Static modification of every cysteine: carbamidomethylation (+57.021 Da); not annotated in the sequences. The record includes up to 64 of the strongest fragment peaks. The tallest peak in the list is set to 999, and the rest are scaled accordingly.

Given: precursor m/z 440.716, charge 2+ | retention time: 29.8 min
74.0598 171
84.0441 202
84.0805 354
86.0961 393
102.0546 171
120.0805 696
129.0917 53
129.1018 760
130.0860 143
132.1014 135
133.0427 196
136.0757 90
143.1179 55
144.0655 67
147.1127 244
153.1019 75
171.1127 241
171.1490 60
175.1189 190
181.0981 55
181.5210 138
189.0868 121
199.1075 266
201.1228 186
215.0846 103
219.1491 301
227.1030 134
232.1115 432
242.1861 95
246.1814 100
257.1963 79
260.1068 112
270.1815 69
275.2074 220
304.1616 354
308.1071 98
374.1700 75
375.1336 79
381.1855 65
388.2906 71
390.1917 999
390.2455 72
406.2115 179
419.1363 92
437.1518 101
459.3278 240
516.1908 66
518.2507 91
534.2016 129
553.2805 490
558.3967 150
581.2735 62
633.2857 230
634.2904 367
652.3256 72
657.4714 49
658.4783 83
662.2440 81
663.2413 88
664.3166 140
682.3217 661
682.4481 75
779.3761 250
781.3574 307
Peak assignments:
ion	m/z
y1	147.1127
y2	246.1814
y3	406.2115
y4	553.2805
y5	682.3217
y6	779.3761
y6(2+)	390.1917
b2	199.1075
y1-18	129.1018
y1-17	130.0860
y5-18	664.3166
y6-18(2+)	381.1855
b2-18	181.0981
a1	74.0598
a2	171.1127
int PEF	374.1700
int EFC-18	419.1363
int EFC	437.1518
int PEFC	534.2016
imm E-18	84.0441
imm K-17	84.0805
imm E	102.0546
imm F	120.0805
imm C(cam)	133.0427
Suggested sequence: TPEFCVK (99%)
Explained intensity: 54%
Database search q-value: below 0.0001
Protein: Uncharacterized protein (TGME49_257430, A0A125YXV7)
Residues: 1653-1659
Organism: Toxoplasma gondii
Precursor neutral mass: 879.417 Da
Residues the ladder does not order: none
Likely interfering peptide: CVDTGEVVAIKK/3 at m/z 440.24, with b2 260.1068, y2 275.2074, b3 375.1336, y3 388.2906, y4 459.3278, y5 558.3967, b6 662.2440

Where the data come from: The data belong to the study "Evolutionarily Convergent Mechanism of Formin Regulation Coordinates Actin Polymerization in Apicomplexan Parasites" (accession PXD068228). The sample was prepared from Toxoplasma gondii ME49. The sample: strain: ME49; extract: in-gel tryptic digest. Digestion: trypsin. Instrument of acquisition: Orbitrap Eclipse.